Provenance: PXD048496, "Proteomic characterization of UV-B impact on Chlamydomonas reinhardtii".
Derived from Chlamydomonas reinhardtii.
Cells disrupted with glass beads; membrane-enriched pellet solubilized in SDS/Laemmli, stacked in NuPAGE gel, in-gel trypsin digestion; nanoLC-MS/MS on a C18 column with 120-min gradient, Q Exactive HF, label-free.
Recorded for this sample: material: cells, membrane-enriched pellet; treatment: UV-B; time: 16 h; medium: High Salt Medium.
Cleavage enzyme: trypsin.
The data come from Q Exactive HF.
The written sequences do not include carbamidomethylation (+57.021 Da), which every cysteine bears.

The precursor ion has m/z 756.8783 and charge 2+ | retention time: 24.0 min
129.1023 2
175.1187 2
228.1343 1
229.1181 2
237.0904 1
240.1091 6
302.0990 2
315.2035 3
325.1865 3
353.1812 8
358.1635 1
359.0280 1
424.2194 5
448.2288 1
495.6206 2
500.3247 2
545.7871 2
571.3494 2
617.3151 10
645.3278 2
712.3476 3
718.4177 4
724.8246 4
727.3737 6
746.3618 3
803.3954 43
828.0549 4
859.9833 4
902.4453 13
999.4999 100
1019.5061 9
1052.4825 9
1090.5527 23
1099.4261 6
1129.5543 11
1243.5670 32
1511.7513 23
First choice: GVLDEPVGEGTHFR (0.99)
Precursor error: +3.4 ppm
Bond coverage: 6 of 13
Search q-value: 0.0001
Fragment assignments:
175.1187,y1+ +R
617.3151,y5+
746.3618,y6+ +E
902.4453,y8+ +VG
999.4999,y9+ +P
1243.5670,y11+ +DE
129.1023,a2+
229.1181,LD internal
358.1635,LDE internal